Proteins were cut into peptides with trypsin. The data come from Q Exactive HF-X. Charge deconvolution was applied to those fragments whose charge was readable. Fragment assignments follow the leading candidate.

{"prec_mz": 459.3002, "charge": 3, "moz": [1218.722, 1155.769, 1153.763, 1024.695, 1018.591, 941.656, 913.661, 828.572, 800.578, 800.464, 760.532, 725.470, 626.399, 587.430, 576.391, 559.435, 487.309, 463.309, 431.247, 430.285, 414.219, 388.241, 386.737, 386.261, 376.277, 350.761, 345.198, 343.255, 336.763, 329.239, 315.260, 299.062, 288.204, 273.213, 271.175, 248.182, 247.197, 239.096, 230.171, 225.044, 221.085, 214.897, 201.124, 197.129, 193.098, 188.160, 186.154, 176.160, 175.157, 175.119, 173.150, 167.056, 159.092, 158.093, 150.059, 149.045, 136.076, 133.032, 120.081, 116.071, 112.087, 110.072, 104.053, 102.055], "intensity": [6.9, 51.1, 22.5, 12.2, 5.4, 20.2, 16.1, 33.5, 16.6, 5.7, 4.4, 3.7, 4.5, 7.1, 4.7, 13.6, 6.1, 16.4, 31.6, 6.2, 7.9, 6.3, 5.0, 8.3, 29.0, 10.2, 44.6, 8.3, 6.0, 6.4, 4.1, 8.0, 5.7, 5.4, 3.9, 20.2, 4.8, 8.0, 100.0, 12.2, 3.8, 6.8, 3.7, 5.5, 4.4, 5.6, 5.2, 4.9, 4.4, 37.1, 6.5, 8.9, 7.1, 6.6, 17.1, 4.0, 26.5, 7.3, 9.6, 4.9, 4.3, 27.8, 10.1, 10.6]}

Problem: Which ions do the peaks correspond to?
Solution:
175.119  y(1)
288.204  y(2)
587.430  b(1)
350.761  b(2)²⁺
828.572  b(3)
941.656  b(4)
158.093  y(1)-NH3
271.175  y(2)-NH3
725.470  y(6)-CH4SO
1024.695  b(5)-CH4SO
559.435  a(1)
800.578  a(3)
913.661  a(4)
104.053  immonium M
112.087  immonium R-NH3
230.171  cleaved tag

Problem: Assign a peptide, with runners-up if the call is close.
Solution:
1) [TMT6plex]-K[TMT6plex]LQLM[Oxidation]LR | near certain

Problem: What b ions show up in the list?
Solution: b1, b2, b3 and b4.

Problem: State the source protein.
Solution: Rab GTPase-binding effector protein 1 (RABEP1, Q15276), residues 559 to 565.

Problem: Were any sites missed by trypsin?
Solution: 1 altogether: after K1.

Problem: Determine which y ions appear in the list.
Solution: y1 and y2.